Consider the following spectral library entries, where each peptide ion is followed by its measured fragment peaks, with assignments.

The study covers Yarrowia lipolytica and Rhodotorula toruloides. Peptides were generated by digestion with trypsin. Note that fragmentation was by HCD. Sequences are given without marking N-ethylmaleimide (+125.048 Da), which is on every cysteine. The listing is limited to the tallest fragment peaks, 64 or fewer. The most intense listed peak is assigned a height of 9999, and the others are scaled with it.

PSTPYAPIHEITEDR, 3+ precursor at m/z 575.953
-----
110.07 1348 = imm(H)
112.49 388
116.31 388
117.54 431
129.10 680
136.07 2549 = imm(Y)
144.07 491
144.61 612
147.04 506
147.11 607
154.11 513
160.94 564
166.06 1170
167.08 1792 = b2-18
175.12 1136 = y1
178.32 2890
185.09 729 = b2
214.33 682
223.15 868 = IH-28 internal
233.13 653 = PY-28 internal
234.12 656
245.13 1092
251.15 3471 = IH internal
256.31 638
261.12 867 = PY internal
265.12 850
268.13 2756 = b3-18
286.14 709 = b3
290.15 939 = y2
293.11 794
332.16 1269 = PYA internal
344.20 2370
352.13 668
443.27 1223
446.23 926
450.21 1676 = y7^2
466.55 729
480.91 2732 = y12^3
508.59 3056
519.29 924
520.24 1017 = y4
555.28 2014 = y9^2
590.80 3205 = y10^2
606.99 908
607.34 649
633.33 1193 = y5
669.35 1095
669.68 861
672.33 1896 = y11^2
712.70 797
720.86 9999 = y12^2
762.37 2104 = y6
771.39 2178 = y13^2
814.90 2010 = y14^2
898.50 1200
899.51 5610
1012.50 802 = y8
1109.56 3598 = y9
1343.66 1125 = y11
-----
Confidence in the match: 99%

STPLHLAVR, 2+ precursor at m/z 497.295
-----
110.07 734 = imm(H)
116.07 327
120.08 441
129.10 273
130.09 246
136.07 799
143.08 578
143.12 120
147.11 424
161.09 788 = a2
169.13 211
175.12 454 = y1
178.32 206
183.15 503 = PL-28 internal
185.16 238
189.09 840 = b2
199.18 233
207.11 136
211.14 252 = PL internal
215.14 161
233.13 464
243.13 147
261.13 175
263.10 1047
268.13 265 = b3-18
272.17 157
274.19 138 = y2
298.19 1959 = y5^2
309.12 134
334.14 1040
345.22 504 = y3
348.20 219 = PLH internal
354.73 382 = y6^2
359.72 416
390.20 196
394.25 496
403.25 9999 = y7^2
403.30 126
426.22 119
453.78 500 = y8^2
454.15 122
458.31 1070 = y4
464.76 563
473.28 170
475.28 262
479.20 228
479.28 1814
488.29 901 = precursor-18^2
489.26 140
502.80 164
595.26 127
595.37 2052 = y5
610.34 209
619.31 301
629.30 134
708.45 715 = y6
731.39 282
732.39 545
767.34 283
780.44 145
805.50 3647 = y7
805.68 137
855.47 149
880.40 237
-----
Confidence in the match: 99%

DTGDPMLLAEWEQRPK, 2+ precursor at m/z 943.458
-----
178.32 300
189.09 328 = a2
201.10 212 = PM-28 internal
217.08 512 = b2
229.10 527 = PM internal
244.16 476 = y2
256.09 235 = b3-18
274.10 161 = b3
301.19 151
342.18 768 = PML internal
371.12 204 = b4-18
371.19 233
389.13 610 = b4
400.27 455 = y3
427.15 164
428.14 177
455.27 330 = PMLL internal
457.21 274
486.18 262 = b5
502.20 176
526.31 188 = PMLLA internal
528.33 769 = y4
541.22 322
570.29 289 = y9-17^2
615.29 179
617.22 778 = b6
627.32 171
630.27 168
635.35 278 = y10^2
655.35 164 = PMLLAE internal
657.37 693 = y5
702.30 144
712.30 257 = b7-18
728.37 147
730.31 1418 = b7
740.89 202 = y12-17^2
749.40 9999 = y12^2
804.37 149
806.91 524 = y13^2
825.38 217 = b8-18
835.42 986 = y14^2
843.42 1944
885.94 1373 = y15^2
914.43 434 = b9
934.45 868 = precursor-18^2
954.47 225 = y7-18
970.46 157
972.49 1659 = y7
1025.50 151
1026.51 214 = y8-17
1028.52 168
1043.52 4470 = y8
1139.58 152 = y9-17
1156.61 3536 = y9
1157.59 220
1203.95 144
1229.55 157 = b11
1254.61 279
1256.64 1088
1269.69 1478 = y10
1327.68 454
1400.72 508 = y11
1497.78 1811 = y12
1642.76 343 = b14
-----
Confidence in the match: 99%

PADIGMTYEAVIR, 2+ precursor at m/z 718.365
-----
110.07 1029
115.50 245
116.80 218
120.08 873
120.33 243
123.88 235
133.99 265
136.07 409 = imm(Y)
141.10 1260 = a2
169.10 1384 = b2
175.12 721 = y1
178.32 1652
183.15 477
201.12 577
266.12 539
284.09 531
284.12 5974 = b3
327.94 340
361.20 389
369.21 2106 = a4
397.21 1620 = b4
454.23 1048 = b5
458.31 724 = y4
505.80 411
516.31 384
585.27 603 = b6
674.83 370
686.32 378 = b7
703.38 868
709.35 544 = precursor-18^2
750.41 1443 = y6
788.32 622
788.48 404
849.44 830
851.46 3309 = y7
944.43 467
982.50 2038 = y8
1039.52 9999 = y9
1040.51 1648
1063.48 503
1152.61 1963 = y10
1226.61 969
1267.63 3956 = y11
1338.67 1730 = y12
-----
Confidence in the match: 99%